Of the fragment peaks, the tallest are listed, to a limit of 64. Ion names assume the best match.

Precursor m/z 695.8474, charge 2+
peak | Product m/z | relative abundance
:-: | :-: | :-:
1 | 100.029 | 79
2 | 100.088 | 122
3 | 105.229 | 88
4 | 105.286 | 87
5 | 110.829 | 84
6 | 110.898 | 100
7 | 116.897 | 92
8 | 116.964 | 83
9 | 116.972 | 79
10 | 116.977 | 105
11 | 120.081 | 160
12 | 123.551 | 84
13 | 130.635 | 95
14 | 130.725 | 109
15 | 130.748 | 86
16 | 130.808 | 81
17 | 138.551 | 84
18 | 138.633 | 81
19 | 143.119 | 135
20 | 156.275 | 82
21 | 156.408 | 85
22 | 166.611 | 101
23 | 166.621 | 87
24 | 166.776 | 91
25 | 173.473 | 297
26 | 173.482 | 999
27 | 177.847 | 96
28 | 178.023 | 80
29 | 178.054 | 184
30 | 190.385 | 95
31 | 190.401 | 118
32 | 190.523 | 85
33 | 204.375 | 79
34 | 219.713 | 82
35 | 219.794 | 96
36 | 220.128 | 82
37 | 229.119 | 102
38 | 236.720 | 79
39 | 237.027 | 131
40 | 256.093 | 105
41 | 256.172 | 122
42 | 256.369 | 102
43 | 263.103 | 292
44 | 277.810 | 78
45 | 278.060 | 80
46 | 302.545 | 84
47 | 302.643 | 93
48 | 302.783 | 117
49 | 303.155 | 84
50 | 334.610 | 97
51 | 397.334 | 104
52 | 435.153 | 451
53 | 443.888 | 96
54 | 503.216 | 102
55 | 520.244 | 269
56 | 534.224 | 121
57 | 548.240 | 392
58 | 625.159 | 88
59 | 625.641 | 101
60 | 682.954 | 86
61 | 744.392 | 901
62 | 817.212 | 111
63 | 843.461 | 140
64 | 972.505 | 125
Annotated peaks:
744.392,y6
843.461,y7 +V
972.505,y8 +E
548.240,b5
520.244,a5
Assignment: LTGM(ox)EVPTELER - 90%
Modifications: oxidation on M4; Monoisotopic mass: 1389.6810 Da; Error: -0.5 ppm; Matched intensity: 20%; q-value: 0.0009; Protein match: Type I secretion outer membrane protein, TolC family (DVU_1013, Q72DB6); Organism: Nitratidesulfovibrio vulgaris; Residues the ladder does not order: L1-M4, P7-R12

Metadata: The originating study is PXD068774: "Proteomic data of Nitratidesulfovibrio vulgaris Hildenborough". This sample is of Nitratidesulfovibrio vulgaris str. Hildenborough origin. Cell pellets freeze-thaw lysed, deoxycholate, DTT/IAA, in-solution trypsin digestion, BSA spike, C18 ziptip desalting; nanoLC C18 120-min gradient, Orbitrap Fusion positive mode, CID MS2 in ion trap, label-free. Conditions of this sample: strain: Hildenborough DSM 644; material: whole cell pellet; treatment: no sulfamethoxazole; dose: 0 µM; medium: hydrogen, acetate, sulfate; time: day 31, late stationary phase; extract: tryptic digest of crude extract. Peptides were produced with trypsin as the protease. Peptides were fragmented with HCD and the spectra were recorded on Orbitrap Fusion.